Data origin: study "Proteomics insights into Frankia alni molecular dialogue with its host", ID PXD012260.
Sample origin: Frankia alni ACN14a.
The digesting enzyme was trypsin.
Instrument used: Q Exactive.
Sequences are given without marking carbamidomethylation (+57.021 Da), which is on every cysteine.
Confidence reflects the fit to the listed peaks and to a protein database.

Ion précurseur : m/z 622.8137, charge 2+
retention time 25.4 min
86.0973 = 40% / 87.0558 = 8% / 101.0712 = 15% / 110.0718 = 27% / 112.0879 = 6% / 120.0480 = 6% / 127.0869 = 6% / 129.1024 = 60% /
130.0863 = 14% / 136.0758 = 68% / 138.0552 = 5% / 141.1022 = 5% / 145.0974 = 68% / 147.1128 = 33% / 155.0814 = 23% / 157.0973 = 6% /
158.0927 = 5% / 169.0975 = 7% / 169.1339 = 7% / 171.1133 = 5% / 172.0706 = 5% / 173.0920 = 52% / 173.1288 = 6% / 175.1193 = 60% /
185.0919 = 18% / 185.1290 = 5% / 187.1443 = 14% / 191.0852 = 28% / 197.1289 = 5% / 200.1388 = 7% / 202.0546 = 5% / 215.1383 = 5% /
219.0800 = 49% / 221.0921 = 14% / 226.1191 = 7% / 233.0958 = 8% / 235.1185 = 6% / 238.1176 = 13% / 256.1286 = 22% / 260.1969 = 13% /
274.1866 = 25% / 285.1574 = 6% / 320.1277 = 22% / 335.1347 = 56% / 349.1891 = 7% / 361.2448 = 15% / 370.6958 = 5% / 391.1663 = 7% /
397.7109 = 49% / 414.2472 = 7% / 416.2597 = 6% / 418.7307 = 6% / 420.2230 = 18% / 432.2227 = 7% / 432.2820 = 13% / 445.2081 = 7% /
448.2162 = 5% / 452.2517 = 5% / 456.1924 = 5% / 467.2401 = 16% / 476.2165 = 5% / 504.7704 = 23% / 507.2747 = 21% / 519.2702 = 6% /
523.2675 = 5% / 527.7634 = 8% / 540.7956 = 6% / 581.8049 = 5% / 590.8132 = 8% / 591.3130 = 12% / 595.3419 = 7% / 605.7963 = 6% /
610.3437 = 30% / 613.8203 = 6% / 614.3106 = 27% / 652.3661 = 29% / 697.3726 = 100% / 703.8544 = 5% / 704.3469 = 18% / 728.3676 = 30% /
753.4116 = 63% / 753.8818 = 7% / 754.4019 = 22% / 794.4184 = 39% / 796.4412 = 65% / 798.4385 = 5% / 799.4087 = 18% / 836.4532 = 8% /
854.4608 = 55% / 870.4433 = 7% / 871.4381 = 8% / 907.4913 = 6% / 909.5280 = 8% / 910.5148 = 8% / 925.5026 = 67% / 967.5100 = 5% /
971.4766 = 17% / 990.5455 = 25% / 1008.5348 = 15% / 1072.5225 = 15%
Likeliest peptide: TAM(ox)ATTGYATLK, 99%
PTMs: oxidation on M3
Mass error: +0.8 ppm
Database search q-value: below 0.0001
Protein match: Inosine-5'-monophosphate dehydrogenase (FRAAL1140, Q0RRL4)
Stretches of unproven order: T1-A2
Ion assignments: 145.10 -> a2, 136.08 -> imm Y, 925.50 -> y9, 753.41 -> y7, 129.10 -> y1-18, 854.46 -> y8, 173.09 -> b2, 86.10 -> imm L/I, 147.11 -> y1, 652.37 -> y6, 155.08 -> b2-18, 320.13 -> b3, 1008.53 -> y10-64, 361.24 -> y3, 130.09 -> y1-17, 260.20 -> y2, 432.28 -> y4, 836.45 -> y8-18, 590.81 -> precursor-64^2+, 527.76 -> y10-18^2+, 391.17 -> b4, 595.34 -> y5, 907.49 -> y9-18, 418.73 -> y8-18^2+
Likely also present: SPAPVPPADAPAR, charge 2, m/z 623.34; its peaks: 175.12 -> y1, 185.09 -> b2, 256.13 -> b3, 414.25 -> y4, 452.25 -> b5, 794.42 -> y8